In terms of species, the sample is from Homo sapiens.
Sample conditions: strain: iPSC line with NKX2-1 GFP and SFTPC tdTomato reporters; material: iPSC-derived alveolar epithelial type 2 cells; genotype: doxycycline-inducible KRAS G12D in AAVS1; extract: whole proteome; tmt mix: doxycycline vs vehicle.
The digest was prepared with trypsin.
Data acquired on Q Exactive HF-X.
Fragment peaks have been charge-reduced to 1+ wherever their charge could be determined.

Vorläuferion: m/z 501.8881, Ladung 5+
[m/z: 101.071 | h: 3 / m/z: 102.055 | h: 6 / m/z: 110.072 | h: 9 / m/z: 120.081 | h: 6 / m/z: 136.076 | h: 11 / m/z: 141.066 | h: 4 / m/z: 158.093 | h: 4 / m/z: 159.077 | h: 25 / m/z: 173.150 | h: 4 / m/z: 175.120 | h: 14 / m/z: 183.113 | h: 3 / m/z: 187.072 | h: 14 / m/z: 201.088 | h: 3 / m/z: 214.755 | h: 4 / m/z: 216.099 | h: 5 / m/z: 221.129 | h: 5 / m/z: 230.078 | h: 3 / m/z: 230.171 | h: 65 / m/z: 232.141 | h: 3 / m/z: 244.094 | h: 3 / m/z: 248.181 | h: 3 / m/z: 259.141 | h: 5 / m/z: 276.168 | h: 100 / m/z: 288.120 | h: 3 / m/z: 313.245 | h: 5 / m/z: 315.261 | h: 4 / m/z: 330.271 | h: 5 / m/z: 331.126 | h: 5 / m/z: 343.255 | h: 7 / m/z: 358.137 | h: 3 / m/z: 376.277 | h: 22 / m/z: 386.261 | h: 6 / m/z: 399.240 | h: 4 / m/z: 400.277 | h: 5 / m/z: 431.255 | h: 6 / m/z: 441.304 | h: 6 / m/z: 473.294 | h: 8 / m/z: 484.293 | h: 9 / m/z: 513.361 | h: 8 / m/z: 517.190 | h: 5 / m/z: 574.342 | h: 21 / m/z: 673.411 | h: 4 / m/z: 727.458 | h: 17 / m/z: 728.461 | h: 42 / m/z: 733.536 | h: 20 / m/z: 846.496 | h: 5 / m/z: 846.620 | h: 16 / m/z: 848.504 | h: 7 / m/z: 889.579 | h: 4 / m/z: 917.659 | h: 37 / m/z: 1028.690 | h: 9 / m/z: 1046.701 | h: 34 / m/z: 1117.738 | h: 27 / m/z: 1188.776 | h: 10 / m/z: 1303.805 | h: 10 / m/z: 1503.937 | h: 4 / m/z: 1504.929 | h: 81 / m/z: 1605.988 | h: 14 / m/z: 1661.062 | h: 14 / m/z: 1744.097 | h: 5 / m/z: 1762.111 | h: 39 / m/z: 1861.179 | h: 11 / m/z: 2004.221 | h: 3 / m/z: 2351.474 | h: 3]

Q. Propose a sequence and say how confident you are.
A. DATNDQVTK(tmt)DAAEAIK(tmt)K(tmt) - 99%

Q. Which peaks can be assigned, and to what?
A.
  101.071 imm Q
  102.055 imm E
  159.077 a2
  187.072 b2
  230.171 tag ion
  288.120 b3
  331.126 int TND
  358.137 int NDQ
  376.277 y1
  517.190 b5
  574.342 int TK(tmt)D
  673.411 int VTK(tmt)D
  733.536 y2
  846.620 y3
  917.659 y4
  1028.690 y5-H2O
  1046.701 y5
  1117.738 y6
  1188.776 y7
  1303.805 y8
  1661.062 y9
  1744.097 y10-H2O
  1762.111 y10
  1861.179 y11

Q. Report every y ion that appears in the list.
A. y1, y2, y3, y4, y5, y6, y7, y8, y9, y10 and y11.

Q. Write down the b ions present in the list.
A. b2, b3 and b5.

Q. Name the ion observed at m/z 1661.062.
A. m/z: 1661.062 | Ion: y9 | Description: the last 9 residues (KDAAEAIKK), charge 1+